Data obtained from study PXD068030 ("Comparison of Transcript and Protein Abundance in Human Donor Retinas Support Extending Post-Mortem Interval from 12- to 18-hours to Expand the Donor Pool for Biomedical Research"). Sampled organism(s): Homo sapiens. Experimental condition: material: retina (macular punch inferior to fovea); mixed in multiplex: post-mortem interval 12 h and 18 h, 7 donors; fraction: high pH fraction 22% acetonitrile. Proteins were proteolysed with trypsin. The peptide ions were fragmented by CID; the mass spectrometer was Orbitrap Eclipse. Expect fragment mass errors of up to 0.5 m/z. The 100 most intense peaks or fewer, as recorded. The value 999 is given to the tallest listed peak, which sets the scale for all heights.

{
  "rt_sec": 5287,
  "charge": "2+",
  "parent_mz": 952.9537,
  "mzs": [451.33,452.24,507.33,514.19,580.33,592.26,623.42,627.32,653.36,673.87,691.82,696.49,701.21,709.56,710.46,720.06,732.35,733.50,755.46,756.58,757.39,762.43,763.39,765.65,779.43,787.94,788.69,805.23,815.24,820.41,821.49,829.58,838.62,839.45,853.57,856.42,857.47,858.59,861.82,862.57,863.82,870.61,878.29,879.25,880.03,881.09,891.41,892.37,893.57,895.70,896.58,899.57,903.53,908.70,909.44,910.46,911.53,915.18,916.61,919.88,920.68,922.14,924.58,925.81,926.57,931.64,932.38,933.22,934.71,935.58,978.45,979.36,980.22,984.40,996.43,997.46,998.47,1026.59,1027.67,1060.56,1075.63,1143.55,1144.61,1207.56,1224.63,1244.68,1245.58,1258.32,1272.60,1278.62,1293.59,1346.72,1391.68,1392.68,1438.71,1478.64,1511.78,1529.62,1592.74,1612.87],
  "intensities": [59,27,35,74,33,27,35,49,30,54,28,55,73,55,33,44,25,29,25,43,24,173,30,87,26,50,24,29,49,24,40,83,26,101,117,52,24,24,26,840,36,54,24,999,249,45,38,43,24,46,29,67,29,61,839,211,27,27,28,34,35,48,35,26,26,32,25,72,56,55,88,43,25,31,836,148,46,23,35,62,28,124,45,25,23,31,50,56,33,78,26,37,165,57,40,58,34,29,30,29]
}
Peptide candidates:
* (tmtpro)-DGDGIFSPGGAISNMY - 99%
Theoretical neutral mass: 1903.8947 Da
Matched intensity: 34%
Protein match: Glutamate decarboxylase 1 (GAD1, Q99259)
Protein's organism: Homo sapiens
Annotation: 514.19 y(4), 627.32 y(5), 755.46 y(7), 996.43 y(10), 1143.55 y(11), 592.26 b(3), 762.43 b(5), 1207.56 b(10), 1278.62 b(11), 1391.68 b(12), 1478.64 b(13), 1592.74 b(14), 909.44 y(9) or b(6), 978.45 b(7)-18 or y(10)-18, 763.39 b(5) iso1, 997.46 y(10) iso1, 1144.61 y(11) iso1, 1392.68 b(12) iso1